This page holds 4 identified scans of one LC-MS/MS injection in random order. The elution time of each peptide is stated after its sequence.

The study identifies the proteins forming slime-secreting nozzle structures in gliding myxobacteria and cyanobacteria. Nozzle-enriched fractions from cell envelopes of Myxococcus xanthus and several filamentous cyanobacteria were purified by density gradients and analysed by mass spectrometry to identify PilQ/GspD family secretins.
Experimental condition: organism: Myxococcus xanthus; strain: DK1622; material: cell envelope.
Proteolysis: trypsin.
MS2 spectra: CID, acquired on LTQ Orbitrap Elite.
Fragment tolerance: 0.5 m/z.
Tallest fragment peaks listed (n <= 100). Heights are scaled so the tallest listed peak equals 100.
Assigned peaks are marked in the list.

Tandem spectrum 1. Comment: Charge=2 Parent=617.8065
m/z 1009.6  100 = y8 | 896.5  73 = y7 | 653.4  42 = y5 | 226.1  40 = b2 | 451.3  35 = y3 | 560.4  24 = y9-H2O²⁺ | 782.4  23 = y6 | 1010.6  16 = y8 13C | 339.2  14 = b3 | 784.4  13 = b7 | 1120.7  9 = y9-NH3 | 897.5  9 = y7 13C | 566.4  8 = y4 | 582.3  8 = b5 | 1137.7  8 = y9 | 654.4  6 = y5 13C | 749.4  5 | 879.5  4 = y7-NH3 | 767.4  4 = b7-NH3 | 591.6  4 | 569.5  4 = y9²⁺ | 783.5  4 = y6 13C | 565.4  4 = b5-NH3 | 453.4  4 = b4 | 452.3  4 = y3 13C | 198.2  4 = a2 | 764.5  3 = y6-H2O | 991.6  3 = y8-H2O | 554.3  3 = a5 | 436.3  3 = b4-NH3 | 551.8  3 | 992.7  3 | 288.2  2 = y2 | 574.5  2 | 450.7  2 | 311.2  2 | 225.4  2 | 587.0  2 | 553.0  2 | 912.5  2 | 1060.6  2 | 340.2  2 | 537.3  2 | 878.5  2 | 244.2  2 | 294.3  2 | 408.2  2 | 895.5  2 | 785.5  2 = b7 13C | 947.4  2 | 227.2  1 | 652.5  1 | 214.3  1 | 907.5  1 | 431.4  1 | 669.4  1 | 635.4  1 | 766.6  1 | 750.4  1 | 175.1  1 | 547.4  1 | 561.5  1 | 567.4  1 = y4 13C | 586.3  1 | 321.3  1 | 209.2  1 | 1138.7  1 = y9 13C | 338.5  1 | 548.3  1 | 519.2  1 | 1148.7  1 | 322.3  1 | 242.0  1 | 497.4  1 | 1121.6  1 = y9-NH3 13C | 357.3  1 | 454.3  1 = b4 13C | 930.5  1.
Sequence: PQINESDYIR - confident
Elution time: 28.1 minutes

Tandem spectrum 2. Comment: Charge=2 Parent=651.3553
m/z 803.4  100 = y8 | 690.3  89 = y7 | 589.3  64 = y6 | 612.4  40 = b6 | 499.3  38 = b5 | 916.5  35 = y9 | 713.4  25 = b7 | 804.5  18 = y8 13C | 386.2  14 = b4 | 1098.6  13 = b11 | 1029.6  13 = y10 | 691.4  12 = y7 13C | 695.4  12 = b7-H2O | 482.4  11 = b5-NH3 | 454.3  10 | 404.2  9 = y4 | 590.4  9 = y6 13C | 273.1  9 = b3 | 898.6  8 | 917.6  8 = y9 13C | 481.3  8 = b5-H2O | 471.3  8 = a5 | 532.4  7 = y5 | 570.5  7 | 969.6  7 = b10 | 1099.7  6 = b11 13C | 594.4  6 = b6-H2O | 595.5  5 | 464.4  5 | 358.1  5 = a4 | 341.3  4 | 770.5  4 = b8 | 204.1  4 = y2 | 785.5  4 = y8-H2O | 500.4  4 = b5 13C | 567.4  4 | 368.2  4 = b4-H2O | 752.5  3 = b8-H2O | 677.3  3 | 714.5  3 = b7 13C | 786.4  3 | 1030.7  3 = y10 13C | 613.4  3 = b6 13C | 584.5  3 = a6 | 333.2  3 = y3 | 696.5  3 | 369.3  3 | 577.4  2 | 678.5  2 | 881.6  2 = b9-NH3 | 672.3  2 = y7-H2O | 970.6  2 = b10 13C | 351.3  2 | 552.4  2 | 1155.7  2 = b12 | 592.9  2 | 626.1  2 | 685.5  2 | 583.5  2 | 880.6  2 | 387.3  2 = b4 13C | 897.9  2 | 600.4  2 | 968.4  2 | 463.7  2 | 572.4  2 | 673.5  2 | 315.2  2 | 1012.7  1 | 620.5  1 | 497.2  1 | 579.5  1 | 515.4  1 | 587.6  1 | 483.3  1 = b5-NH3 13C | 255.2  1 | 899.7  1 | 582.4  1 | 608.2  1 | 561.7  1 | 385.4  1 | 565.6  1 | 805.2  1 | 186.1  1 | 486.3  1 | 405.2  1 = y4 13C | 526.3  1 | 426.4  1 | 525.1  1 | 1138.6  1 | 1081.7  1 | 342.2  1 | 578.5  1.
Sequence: SGQLLITGQAEGK - confident
Elution time: 28.4 minutes

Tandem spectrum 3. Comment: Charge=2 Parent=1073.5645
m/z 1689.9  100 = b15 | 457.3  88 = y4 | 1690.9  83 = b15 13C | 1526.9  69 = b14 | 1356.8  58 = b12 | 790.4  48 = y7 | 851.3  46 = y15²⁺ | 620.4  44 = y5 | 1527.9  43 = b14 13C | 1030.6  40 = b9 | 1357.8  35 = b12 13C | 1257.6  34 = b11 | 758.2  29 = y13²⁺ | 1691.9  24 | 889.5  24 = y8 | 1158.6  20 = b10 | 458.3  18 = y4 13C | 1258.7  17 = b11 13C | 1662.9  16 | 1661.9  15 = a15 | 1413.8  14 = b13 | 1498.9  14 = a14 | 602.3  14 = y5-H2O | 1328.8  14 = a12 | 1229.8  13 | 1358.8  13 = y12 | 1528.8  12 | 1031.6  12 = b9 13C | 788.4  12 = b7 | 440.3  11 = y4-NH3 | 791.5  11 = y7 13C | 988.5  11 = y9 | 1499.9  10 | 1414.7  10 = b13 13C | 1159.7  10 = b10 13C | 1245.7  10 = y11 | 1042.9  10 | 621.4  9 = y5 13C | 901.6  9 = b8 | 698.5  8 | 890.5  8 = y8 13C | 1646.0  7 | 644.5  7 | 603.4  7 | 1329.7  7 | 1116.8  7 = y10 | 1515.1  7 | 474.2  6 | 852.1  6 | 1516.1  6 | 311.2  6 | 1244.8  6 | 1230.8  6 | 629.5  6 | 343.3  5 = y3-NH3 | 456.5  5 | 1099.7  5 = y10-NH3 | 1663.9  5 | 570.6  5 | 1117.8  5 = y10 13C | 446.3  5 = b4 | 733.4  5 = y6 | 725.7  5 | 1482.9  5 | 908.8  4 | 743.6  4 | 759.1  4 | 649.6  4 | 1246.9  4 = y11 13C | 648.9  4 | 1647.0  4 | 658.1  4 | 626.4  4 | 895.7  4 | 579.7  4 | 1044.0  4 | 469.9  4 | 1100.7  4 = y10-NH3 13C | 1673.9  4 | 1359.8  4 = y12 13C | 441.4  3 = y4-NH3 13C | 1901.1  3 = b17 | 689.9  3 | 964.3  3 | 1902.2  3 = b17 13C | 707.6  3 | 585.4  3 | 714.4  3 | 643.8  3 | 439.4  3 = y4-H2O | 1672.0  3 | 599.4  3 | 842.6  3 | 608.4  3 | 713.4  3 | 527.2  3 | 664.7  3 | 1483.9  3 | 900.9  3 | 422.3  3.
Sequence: TTQDADRIEQVVGLYPNVK - confident
Elution time: 34.2 minutes

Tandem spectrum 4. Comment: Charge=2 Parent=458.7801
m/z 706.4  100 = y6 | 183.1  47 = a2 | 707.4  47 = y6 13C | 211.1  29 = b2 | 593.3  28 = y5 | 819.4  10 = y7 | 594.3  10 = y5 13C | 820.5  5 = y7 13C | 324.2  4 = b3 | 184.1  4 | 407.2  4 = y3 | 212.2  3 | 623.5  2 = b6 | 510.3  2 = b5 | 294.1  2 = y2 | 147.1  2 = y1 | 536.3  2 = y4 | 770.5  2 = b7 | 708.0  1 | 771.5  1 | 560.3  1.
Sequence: PIIGELFK - confident
Elution time: 43.6 minutes